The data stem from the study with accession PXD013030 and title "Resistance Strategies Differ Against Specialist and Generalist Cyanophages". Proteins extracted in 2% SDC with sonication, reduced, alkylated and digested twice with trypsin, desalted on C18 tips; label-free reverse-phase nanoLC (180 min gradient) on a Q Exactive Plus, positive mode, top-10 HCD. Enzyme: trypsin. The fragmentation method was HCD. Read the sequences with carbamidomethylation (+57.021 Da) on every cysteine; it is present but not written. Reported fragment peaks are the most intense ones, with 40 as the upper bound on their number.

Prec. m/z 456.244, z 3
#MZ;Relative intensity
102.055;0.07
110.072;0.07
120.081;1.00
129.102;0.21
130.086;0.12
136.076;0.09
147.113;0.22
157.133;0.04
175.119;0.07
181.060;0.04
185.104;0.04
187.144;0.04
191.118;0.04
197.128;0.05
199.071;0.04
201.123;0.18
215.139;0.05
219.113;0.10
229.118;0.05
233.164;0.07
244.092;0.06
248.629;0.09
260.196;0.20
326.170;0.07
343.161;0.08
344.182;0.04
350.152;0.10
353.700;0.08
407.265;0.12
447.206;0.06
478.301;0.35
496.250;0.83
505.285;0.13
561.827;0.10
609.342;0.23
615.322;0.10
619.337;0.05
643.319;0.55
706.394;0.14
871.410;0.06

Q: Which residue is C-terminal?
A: It is lysine (K).

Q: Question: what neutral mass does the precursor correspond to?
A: Using (m/z − 1.00728) × 3, the mass is 1365.710 Da.

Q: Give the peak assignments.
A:
102.055	a1
120.081	imm(F)
129.102	y1-H2O
130.086	y1-NH3
147.113	y1
191.118	AF-CO internal
201.123	DI-CO internal
219.113	AF internal
229.118	DI internal
248.629	b4-H2O^2
260.196	y2
350.152	MAF internal
353.700	y6^2
407.265	y3
447.206	FPMA internal
478.301	y4
496.250	b4-H2O
505.285	y8^2
561.827	y9^2
609.342	y5
619.337	y10^2
643.319	b5-H2O
706.394	y6
871.410	b7-H2O

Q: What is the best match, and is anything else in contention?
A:
- EDIRFPMAFIK: confident, 99%